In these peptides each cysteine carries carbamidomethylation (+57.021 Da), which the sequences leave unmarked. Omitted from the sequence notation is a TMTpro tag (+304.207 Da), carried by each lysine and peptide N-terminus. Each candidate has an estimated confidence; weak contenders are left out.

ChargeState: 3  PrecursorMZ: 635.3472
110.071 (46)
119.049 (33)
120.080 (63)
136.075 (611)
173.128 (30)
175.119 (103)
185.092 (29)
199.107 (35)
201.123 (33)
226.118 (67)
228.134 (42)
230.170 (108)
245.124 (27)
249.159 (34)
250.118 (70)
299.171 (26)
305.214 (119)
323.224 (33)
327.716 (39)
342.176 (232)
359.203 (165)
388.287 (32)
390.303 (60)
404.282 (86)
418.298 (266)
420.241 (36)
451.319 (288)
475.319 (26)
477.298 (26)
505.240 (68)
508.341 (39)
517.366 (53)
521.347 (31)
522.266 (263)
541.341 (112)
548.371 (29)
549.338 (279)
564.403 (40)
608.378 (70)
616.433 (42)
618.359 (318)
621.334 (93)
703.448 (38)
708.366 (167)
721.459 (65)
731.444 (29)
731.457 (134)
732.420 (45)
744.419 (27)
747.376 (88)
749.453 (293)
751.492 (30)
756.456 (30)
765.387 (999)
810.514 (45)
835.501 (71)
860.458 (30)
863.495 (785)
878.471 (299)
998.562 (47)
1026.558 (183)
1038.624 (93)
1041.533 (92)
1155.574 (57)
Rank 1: LMSINYLGSVYPSR
Assignment confidence: 0.99
PTMs: only the fixed ones
Formula: C80[13C]7H139N19[15N]2O24S
Calculated mass: 1903.0198 Da
Share of listed intensity explained: 77%
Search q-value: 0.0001
Protein: 3-ketodihydrosphingosine reductase (Kdsr, Q6GV12)
Residues: 141-154
Species: Mus musculus
Neutral mass: 1903.020 Da
Order taken from the database: S3-I4, P12-S13
Identified fragments:
110.071 (46) unknown
119.049 (33) unknown
120.080 (63) unknown
136.075 (611) immonium Y
173.128 (30) internal SI-28
175.119 (103) y(1)
185.092 (29) internal PS
199.107 (35) unknown
201.123 (33) internal SI
226.118 (67) unknown
228.134 (42) internal IN
230.170 (108) unknown
245.124 (27) y(2)-17
249.159 (34) unknown
250.118 (70) unknown
299.171 (26) unknown
305.214 (119) cleaved tag
323.224 (33) unknown
327.716 (39) unknown
342.176 (232) y(3)-17
359.203 (165) y(3)
388.287 (32) unknown
390.303 (60) a(1)
404.282 (86) unknown
418.298 (266) b(1)
420.241 (36) unknown
451.319 (288) unknown
475.319 (26) unknown
477.298 (26) unknown
505.240 (68) y(4)-17
508.341 (39) unknown
517.366 (53) unknown
521.347 (31) a(2)
522.266 (263) y(4)
541.341 (112) unknown
548.371 (29) unknown
549.338 (279) b(2)
564.403 (40) unknown
608.378 (70) a(3)
616.433 (42) unknown
618.359 (318) b(3)-18
621.334 (93) y(5)
703.448 (38) unknown
708.366 (167) y(6)
721.459 (65) a(4)
731.444 (29) b(4)-18
731.457 (134) unknown
732.420 (45) unknown
744.419 (27) unknown
747.376 (88) y(7)-18
749.453 (293) b(4)
751.492 (30) unknown
756.456 (30) unknown
765.387 (999) y(7)
810.514 (45) unknown
835.501 (71) a(5)
860.458 (30) y(8)-18
863.495 (785) b(5)
878.471 (299) y(8)
998.562 (47) a(6)
1026.558 (183) b(6)
1038.624 (93) unknown
1041.533 (92) y(9)
1155.574 (57) y(10)

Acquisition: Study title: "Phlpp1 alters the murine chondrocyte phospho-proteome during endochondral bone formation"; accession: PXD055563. Taxon: Mus musculus. Sample conditions: material: chondrocytes; extract: total protein (unenriched); fraction: 10. Digestion of the proteins employed trypsin. The data come from Orbitrap Fusion Lumos.